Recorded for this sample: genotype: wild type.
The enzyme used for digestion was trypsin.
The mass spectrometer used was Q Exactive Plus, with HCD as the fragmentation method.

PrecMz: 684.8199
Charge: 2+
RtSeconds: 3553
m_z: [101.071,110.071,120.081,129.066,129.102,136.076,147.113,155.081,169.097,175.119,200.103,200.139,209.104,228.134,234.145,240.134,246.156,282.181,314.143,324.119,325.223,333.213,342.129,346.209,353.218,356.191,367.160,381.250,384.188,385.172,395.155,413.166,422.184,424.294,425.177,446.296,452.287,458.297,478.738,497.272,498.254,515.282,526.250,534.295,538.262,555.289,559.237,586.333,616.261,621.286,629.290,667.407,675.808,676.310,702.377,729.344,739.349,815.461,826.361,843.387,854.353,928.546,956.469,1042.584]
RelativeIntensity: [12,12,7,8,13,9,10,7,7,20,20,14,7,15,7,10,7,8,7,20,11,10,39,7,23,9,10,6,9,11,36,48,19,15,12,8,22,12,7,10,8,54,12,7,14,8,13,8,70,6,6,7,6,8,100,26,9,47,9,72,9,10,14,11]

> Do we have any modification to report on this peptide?
Yes. To report: cyclisation to pyroglutamate on the N-terminus and carbamidomethylation on C11.

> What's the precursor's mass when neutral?
With 1.00728 as the proton mass, (m/z − 1.00728) × 2 = 1367.625 Da.

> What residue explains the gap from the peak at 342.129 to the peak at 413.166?
The separation is 71.037, consistent with alanine (A) at residue mass 71.037.

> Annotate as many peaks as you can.
* 101.07 = immonium Q
* 110.07 = immonium H
* 175.12 = y1
* 324.12 = b3-H2O
* 342.13 = b3
* 385.17 = a4
* 395.16 = b4-H2O
* 413.17 = b4
* 422.18 = y3
* 478.74 = y8++
* 498.25 = a5
* 526.25 = b5
* 559.24 = y4
* 616.26 = y5
* 675.81 = prec-H2O++
* 676.31 = prec-NH3++
* 729.34 = y6
* 826.36 = y7-NH3
* 843.39 = y7
* 956.47 = y8

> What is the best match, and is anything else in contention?
[Gln->pyro-Glu]-QETAINIGHSC[Carbamidomethyl]R
ID confidence: 99%